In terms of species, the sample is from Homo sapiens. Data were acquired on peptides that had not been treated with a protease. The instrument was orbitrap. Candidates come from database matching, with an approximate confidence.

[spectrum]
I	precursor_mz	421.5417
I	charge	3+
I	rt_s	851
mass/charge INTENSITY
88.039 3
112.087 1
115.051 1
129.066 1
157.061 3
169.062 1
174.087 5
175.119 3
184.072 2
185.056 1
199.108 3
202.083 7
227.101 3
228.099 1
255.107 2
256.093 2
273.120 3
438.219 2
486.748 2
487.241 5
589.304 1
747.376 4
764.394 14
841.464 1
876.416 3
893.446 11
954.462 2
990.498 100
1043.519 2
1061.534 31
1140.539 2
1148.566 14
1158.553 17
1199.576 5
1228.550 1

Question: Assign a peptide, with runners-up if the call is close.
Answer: NSAPESASRTSR
ID confidence: 99%

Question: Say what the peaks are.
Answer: y1 175.119 | y8 893.446 | y9 990.498 | y10 1061.534 | y11 1148.566 | b2 202.083 | b3 273.120 | y5-NH3 589.304 | y7-NH3 747.376 | y8-NH3 876.416 | y8-H2O²⁺ 438.219 | y9-H2O²⁺ 486.748 | y9-NH3²⁺ 487.241 | y10-H2O 1043.519 | b2-H2O 184.072 | b2-NH3 185.056 | b3-H2O 255.107 | b3-NH3 256.093 | a2 174.087 | internal PE-CO 199.108 | internal PE 227.101 | immonium R-NH3 112.087

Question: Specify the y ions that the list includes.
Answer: y1, y8, y9, y10 and y11.

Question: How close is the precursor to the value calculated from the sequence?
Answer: Theoretical m/z 421.5410; mass error +1.7 ppm.

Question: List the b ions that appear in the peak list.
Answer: b2 and b3.

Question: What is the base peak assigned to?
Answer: Peak at m/z 990.498, assigned y9: the last 9 residues (PESASRTSR), charge 1+.